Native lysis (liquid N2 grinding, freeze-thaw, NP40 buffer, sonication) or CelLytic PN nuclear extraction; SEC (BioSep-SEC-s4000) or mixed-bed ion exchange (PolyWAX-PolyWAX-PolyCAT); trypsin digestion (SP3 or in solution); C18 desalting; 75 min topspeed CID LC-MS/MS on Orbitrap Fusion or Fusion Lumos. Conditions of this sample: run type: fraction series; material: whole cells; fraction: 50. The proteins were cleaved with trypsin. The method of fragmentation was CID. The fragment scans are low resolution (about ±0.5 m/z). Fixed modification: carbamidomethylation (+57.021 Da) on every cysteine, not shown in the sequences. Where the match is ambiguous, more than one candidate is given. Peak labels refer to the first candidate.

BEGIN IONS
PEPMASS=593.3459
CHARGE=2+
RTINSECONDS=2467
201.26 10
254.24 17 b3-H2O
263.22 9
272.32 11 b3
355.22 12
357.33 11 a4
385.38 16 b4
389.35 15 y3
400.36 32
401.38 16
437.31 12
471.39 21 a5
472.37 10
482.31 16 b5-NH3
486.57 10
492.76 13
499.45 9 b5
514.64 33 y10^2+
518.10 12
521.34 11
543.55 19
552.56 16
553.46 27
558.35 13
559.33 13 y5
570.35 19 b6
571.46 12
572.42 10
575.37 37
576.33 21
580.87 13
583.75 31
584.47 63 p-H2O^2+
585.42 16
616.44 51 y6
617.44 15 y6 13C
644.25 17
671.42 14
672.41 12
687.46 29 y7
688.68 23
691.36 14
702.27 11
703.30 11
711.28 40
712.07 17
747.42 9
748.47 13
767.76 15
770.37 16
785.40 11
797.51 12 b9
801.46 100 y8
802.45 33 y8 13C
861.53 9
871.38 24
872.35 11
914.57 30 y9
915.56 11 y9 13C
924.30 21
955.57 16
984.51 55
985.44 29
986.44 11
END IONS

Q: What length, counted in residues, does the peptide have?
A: 12 residues.

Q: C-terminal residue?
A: Lysine [K].

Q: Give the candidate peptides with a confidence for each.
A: ASLINAGGIIEK (prob. 0.99)

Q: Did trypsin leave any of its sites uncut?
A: None were missed.

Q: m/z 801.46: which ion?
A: m/z 801.46 is due to y8, that is, the last 8 residues (NAGGIIEK), charge 1+.